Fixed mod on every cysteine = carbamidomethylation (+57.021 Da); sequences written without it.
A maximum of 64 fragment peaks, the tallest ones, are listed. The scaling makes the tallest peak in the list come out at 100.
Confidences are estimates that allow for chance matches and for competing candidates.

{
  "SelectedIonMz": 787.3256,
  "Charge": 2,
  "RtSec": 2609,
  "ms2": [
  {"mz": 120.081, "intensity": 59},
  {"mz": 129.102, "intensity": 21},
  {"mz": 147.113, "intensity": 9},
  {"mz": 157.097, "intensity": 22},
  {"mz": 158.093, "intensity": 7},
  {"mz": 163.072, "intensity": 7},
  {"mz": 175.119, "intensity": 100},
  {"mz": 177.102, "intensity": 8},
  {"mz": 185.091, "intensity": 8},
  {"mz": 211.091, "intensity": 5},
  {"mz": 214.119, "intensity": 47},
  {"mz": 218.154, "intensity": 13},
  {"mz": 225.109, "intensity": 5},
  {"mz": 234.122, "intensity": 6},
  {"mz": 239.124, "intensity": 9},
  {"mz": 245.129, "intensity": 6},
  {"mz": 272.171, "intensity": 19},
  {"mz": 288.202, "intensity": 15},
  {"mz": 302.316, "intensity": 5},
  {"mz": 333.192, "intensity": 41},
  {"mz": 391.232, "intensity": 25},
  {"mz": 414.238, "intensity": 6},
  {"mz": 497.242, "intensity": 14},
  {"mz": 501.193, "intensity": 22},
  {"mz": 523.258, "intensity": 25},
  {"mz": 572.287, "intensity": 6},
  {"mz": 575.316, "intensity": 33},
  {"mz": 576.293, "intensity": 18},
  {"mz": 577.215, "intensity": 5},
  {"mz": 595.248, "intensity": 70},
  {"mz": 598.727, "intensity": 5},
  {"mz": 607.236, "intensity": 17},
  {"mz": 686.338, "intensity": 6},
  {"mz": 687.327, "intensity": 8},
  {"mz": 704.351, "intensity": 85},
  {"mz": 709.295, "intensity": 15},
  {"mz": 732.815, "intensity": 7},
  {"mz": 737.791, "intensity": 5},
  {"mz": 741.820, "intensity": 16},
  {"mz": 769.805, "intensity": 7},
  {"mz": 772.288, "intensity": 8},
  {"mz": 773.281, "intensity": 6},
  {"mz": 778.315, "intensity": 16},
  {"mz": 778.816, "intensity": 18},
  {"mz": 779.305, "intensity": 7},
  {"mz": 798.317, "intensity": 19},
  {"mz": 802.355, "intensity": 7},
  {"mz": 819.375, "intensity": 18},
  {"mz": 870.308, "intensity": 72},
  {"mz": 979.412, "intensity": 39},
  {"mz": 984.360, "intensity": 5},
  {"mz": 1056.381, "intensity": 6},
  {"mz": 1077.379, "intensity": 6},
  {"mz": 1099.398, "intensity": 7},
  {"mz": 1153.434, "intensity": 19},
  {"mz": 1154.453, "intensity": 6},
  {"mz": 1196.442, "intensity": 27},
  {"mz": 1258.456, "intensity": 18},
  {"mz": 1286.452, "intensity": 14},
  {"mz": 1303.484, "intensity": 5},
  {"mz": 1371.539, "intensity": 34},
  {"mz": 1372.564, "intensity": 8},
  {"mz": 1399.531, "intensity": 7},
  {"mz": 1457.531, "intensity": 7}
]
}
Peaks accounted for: 175.119 -> y1 +R; 288.202 -> y2 +L; 576.293 -> y4 +CQ; 704.351 -> y5 +Q; 819.375 -> y6 +D; 979.412 -> y7 +C; 607.236 -> y9^2 +PD[+21.9819]; 709.295 -> y11^2 +GF; 737.791 -> y12^2 +G; 157.097 -> b2 +VG; 214.119 -> b3 +G; 595.248 -> b6 +FPD[+21.9819]; 870.308 -> b8 +CD; 1286.452 -> b11 +QCQ; 1399.531 -> b12 +L; 158.093 -> y1-NH3; 687.327 -> y5-NH3; 802.355 -> y6-NH3; 1099.398 -> y8-NH3; 1196.442 -> y9-NH3; 598.727 -> y9-NH3^2; 1457.531 -> y12-NH3; 129.102 -> a2; 1258.456 -> a11; 1371.539 -> a12; 778.315 -> prec-H2O^2; 778.816 -> prec-NH3^2; 245.129 -> FP internal; 120.081 -> immonium F
Peptide: VGGFPDCDQCQLR, carrying a sodium ion in place of a proton (+21.982 Da) at an undetermined site [0.90]
Taxon: Mus musculus
Precursor neutral mass: 1572.637 Da

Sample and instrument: The biological source of the sample is Mus musculus. The protease used was trypsin. Setup: Q Exactive, HCD.